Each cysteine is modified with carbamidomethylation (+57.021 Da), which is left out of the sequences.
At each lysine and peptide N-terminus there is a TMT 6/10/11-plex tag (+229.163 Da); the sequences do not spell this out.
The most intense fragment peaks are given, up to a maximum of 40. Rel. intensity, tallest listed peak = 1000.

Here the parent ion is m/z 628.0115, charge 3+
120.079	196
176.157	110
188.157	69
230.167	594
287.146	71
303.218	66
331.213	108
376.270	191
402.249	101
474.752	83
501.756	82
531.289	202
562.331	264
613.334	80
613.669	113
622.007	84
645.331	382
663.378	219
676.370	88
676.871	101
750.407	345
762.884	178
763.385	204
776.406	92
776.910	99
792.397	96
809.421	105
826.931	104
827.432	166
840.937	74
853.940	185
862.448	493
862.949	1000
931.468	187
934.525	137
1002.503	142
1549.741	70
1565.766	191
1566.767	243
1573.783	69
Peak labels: y1 = 376.270, y3 = 562.331, y4 = 663.378, y5 = 750.407, y7 = 934.525, y10++ = 676.370, y12++ = 776.406, b1 = 331.213, b2 = 402.249, b3 = 531.289, b4 = 645.331, b5 = 792.397, b6++ = 474.752, b6-NH3 = 931.468, b7-NH3 = 1002.503, b7-NH3++ = 501.756, a1 = 303.218, p-H2O+++ = 622.007, imm(F) = 120.079, intact tag = 230.167, y10++ isotope = 676.871, y12++ isotope = 776.910
Ranking:
* TAENFRALSTGEK (prob. 99%)
Mass error: -12.5 ppm; Intensity explained: 52%; Bonds covered: 10 of 12; Protein match: Peptidyl-prolyl cis-trans isomerase A (Ppia, P17742); Position in protein: 32-44; Protein's organism: Mus musculus; Observed mass: 1881.013 Da

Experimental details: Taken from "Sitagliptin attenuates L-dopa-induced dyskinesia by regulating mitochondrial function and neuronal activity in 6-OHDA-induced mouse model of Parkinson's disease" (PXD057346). The analysed material came from Mus musculus. Recorded for this sample: run type: fraction series; material: striatum; mixed conditions: vehicle + L-dopa and sitagliptin + L-dopa; fraction: fraction 01. Proteins were digested with trypsin. Fragmentation: HCD; instrument: Orbitrap Exploris 240.